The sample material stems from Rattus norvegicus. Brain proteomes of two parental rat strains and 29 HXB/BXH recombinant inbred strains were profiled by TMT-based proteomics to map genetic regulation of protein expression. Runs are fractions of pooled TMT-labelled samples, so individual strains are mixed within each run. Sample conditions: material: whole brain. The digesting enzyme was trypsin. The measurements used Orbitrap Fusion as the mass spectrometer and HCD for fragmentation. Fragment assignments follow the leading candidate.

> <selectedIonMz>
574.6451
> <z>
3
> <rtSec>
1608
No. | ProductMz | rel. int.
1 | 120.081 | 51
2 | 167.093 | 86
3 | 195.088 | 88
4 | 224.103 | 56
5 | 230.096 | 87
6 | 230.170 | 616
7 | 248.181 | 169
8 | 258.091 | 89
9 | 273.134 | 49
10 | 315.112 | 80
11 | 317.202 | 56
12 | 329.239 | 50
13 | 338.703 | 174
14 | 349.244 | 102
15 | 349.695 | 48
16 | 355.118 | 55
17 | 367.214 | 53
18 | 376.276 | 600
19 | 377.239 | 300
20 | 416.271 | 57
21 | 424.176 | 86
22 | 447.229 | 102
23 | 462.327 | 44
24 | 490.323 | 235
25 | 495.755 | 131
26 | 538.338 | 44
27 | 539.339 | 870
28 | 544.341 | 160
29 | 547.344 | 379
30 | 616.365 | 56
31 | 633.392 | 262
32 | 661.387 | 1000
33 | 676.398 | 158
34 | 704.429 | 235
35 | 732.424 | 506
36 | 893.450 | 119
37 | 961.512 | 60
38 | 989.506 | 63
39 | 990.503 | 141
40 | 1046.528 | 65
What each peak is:
- immonium F, 120.081
- internal GH-CO, 167.093
- internal GH, 195.088
- internal PC[Carbamidomethyl]-CO, 230.096
- cleaved tag, 230.170
- internal PC[Carbamidomethyl], 258.091
- internal PC[Carbamidomethyl]G, 315.112
- y3^2, 338.703
- a1, 349.244
- internal C[Carbamidomethyl]GH, 355.118
- y4^2, 367.214
- y1, 376.276
- b1, 377.239
- y5^2, 447.229
- a2, 462.327
- b2, 490.323
- y6^2, 495.755
- y2, 539.339
- b3, 547.344
- a4, 633.392
- b4, 661.387
- y3, 676.398
- a5, 704.429
- b5, 732.424
- y5, 893.450
- a7, 961.512
- b7, 989.506
- y6, 990.503
- b8, 1046.528
Suggested sequence: [TMT6plex]-FLGNAPC[Carbamidomethyl]GHYK[TMT6plex]
Certainty: 0.99
Modifications: a TMT 6/10/11-plex tag on the N-terminus, carbamidomethylation on C7 and a TMT 6/10/11-plex tag on K11
Formula: C73[13C]8H122N18[15N]2O19S
Monoisotopic mass: 1720.9125 Da
Error: +0.6 ppm
Share of listed intensity explained: 89%
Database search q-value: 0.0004